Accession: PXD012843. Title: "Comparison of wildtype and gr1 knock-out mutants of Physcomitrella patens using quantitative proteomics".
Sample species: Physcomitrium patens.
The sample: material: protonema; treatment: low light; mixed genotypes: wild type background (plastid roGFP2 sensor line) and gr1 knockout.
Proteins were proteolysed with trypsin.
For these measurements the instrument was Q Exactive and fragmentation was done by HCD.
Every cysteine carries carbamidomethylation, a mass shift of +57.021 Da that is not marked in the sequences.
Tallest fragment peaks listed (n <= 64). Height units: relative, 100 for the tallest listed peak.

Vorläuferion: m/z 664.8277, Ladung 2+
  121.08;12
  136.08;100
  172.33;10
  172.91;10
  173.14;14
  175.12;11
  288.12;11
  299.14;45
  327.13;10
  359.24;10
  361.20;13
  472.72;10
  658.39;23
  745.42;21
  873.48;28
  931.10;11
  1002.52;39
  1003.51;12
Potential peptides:
1. YYEQSGLEALR - 99%
Mods: none | Organism: Physcomitrium patens | Measured neutral mass: 1327.641 Da
Peak annotations: imm Y at 136.08; y1 at 175.12; a2 at 299.14; b2 at 327.13; y3 at 359.24; y6 at 658.39; y7 at 745.42; y8 at 873.48; y9 at 1002.52